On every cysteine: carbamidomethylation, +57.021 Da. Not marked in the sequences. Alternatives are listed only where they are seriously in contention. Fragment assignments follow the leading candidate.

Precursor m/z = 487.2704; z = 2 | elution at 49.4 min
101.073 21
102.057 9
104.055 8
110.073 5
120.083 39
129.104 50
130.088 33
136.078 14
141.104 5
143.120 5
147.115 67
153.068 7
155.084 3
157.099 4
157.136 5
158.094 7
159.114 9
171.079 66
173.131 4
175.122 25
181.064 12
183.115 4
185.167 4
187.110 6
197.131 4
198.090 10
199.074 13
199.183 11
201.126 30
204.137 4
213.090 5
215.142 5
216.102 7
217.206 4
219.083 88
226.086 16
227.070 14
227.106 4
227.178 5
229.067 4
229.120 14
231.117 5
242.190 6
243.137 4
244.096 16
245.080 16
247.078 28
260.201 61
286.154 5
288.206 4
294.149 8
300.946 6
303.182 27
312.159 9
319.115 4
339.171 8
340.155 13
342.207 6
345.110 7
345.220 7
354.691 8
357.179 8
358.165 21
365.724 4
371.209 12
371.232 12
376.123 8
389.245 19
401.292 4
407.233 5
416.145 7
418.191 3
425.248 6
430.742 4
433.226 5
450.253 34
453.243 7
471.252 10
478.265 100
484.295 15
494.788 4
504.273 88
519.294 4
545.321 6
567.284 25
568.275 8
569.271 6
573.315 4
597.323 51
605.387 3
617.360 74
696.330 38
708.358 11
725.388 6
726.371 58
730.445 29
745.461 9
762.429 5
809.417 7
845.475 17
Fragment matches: 101.07 = a(1); 102.06 = immonium E; 129.10 = y(1)-18; 130.09 = y(1)-17; 147.12 = y(1); 199.18 = internal-LL-28; 201.13 = internal-DL-28; 215.14 = internal-EI-28; 216.10 = a(2); 226.09 = b(2)-18; 227.07 = b(2)-17; 227.18 = internal-LL; 229.12 = internal-DL; 242.19 = y(2)-18; 243.14 = internal-EI; 244.10 = b(2); 245.08 = internal-DE; 260.20 = y(2); 339.17 = b(3)-18; 340.16 = b(3)-17; 342.21 = internal-DLL; 357.18 = b(3); 358.17 = internal-LDE; 365.72 = y(6)^2; 371.23 = y(3)-18; 389.25 = y(3); 453.24 = b(4)-17; 471.25 = internal-LLDE; 478.27 = prec-18^2; 504.27 = y(4); 567.28 = b(5)-18; 568.28 = b(5)-17; 617.36 = y(5); 696.33 = b(6)-18; 730.45 = y(6); 809.42 = b(7)-18; 845.48 = y(7)
Putative peptide: QDLLDEIK
Certainty: confident
Elemental formula: C42H72N10O16
Theoretical neutral mass: 972.5128 Da
Precursor error: +13.8 ppm
Matched intensity: 54%
Cleavages seen: 7 of 7
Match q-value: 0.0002
Observed mass: 972.526 Da

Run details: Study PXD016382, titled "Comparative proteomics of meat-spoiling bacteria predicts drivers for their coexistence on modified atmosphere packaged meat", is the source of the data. Conditions of this sample: material: bacterial cells; medium: meat simulation medium; time: exponential growth phase. enzyme=trypsin. Fragment spectra were generated by HCD and measured on Q Exactive HF-X.